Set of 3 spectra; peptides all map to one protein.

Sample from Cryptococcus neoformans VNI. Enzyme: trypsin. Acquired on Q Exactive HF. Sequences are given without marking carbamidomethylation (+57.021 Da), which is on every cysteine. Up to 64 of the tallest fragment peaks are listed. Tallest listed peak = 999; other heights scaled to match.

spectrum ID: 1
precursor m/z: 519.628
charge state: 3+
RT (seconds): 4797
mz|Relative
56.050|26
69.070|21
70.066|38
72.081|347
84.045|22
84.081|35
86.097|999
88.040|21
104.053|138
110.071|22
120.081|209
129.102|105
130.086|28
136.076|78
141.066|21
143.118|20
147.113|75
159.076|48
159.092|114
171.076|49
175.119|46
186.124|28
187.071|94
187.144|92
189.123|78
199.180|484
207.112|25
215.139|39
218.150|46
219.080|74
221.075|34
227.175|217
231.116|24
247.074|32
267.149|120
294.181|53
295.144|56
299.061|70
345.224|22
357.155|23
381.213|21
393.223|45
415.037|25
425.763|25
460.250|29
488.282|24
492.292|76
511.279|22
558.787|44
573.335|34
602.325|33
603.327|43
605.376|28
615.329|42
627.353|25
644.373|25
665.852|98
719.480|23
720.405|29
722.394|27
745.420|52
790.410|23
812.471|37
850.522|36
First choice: ILTIGDHEIIAYAK
Reliability: 0.99
Assigned peaks: y1+ at 147.113, y2+ at 218.150, y3+ at 381.213, y10++ at 558.787, y11++ at 615.329, y12++ at 665.852, y13++ at 722.394, b2+ at 227.175, y1-H2O+ at 129.102, y1-NH3+ at 130.086, a2+ at 199.180, internal-LT-CO at 187.144, internal-LT at 215.139, Imm-E-H2O at 84.045, Imm-K-NH3 at 84.081, Imm-L/I at 86.097, Imm-D at 88.040, Imm-H at 110.071, Imm-Y at 136.076

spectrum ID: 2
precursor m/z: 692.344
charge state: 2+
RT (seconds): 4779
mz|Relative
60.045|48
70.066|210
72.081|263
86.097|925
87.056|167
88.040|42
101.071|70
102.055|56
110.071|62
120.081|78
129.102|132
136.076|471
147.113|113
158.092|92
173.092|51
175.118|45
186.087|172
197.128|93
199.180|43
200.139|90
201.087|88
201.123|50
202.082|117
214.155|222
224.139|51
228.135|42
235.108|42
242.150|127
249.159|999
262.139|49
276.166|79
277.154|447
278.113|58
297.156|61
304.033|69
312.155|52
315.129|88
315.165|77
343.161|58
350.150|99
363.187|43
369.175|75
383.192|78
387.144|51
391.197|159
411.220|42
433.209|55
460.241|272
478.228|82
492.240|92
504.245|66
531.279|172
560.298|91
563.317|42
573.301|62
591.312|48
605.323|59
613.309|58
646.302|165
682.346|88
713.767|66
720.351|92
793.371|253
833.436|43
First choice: LYNSLFDAPTDK
Reliability: 0.99
Assigned peaks: y1+ at 147.113, y2+ at 262.139, y3+ at 363.187, y4+ at 460.241, y5+ at 531.279, y6+ at 646.302, y7+ at 793.371, b2+ at 277.154, b3+ at 391.197, b4+ at 478.228, b5+ at 591.312, y1-H2O+ at 129.102, b5-H2O+ at 573.301, a2+ at 249.159, a5+ at 563.317, internal-SL at 201.123, internal-NS at 202.082, internal-YN at 278.113, internal-NSL-H2O at 297.156, internal-NSL at 315.165, Imm-S at 60.045, Imm-P at 70.066, Imm-L/I at 86.097, Imm-N at 87.056, Imm-D at 88.040, Imm-F at 120.081, Imm-Y at 136.076

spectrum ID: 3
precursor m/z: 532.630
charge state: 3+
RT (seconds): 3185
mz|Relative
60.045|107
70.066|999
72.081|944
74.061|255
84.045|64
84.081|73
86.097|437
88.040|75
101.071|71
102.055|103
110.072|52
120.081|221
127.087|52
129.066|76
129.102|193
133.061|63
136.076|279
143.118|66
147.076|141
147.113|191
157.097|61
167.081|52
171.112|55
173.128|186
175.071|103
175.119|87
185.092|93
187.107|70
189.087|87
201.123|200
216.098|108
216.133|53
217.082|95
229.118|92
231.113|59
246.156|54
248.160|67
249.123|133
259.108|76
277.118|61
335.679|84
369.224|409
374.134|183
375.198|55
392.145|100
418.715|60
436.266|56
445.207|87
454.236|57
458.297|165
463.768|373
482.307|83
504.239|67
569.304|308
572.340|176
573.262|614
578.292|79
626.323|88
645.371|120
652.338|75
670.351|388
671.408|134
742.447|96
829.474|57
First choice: RPLSDTPSAVNPLTK
Reliability: 0.99
Assigned peaks: y1+ at 147.113, y1++ at 74.061, y2+ at 248.160, y4+ at 458.297, y5+ at 572.340, y6+ at 671.408, y7+ at 742.447, y8+ at 829.474, y9++ at 463.768, b5+ at 569.304, b6+ at 670.351, b6++ at 335.679, y1-H2O+ at 129.102, b3-H2O++ at 175.119, b4-H2O+ at 436.266, b6-H2O+ at 652.338, b7-H2O++ at 375.198, b8-H2O++ at 418.715, b9-H2O++ at 454.236, internal-AV-CO at 143.118, internal-PS-CO at 157.097, internal-PS-H2O at 167.081, internal-AV at 171.112, internal-LS-CO at 173.128, internal-PS at 185.092, internal-DT-CO at 189.087, internal-LS at 201.123, internal-DT at 217.082, Imm-S at 60.045, Imm-P at 70.066, Imm-V at 72.081, Imm-K-NH3 at 84.081, Imm-L/I at 86.097, Imm-D at 88.040

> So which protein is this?
Endoplasmic reticulum protein (CNAG_02473, J9VLK3).

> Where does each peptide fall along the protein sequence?
RPLSDTPSAVNPLTK (39-53), LYNSLFDAPTDK (58-69), ILTIGDHEIIAYAK (217-230).

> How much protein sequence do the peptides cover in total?
17% of the sequence (41 out of 241 residues).